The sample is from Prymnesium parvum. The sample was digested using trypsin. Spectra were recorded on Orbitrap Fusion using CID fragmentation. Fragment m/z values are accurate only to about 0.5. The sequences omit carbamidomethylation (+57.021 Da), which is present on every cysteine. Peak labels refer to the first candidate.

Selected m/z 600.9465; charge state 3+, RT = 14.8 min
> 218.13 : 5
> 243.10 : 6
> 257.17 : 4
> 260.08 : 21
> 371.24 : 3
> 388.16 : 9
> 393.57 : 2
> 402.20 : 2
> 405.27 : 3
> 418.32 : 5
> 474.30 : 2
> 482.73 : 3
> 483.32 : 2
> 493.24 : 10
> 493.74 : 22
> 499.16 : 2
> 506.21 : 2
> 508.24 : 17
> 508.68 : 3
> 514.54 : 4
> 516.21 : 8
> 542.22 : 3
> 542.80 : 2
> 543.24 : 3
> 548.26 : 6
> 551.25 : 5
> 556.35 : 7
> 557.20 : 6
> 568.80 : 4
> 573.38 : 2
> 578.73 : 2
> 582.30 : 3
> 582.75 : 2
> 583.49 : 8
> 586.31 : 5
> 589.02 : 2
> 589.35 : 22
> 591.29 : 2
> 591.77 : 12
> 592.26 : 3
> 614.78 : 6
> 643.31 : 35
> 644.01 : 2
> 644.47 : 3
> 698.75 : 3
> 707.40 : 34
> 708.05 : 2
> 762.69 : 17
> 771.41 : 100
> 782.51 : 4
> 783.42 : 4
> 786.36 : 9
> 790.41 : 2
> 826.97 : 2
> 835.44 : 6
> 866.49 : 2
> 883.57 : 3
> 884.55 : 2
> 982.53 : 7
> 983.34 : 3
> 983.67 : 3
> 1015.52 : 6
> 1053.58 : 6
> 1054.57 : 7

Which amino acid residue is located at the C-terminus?
It is arginine (R).

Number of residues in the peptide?
The peptide is 17 residues long.

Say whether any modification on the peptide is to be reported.
The answer is no.

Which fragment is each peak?
548.26 is y5; 790.41 is y8; 1015.52 is y10; 508.24 is y10^2; 586.31 is y11^2; 614.78 is y12^2; 643.31 is y13^2; 707.40 is y14^2; 771.41 is y15^2; 835.44 is y16^2; 260.08 is b2; 388.16 is b3; 516.21 is b4; 573.38 is b5; 786.36 is b7; 506.21 is b9^2; 243.10 is b2-NH3

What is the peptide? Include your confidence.
MQQQGGRPQGGQGNMAR [0.99]

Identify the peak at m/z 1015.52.
m/z 1015.52, ion y10, the last 10 residues (PQGGQGNMAR), charge 1+.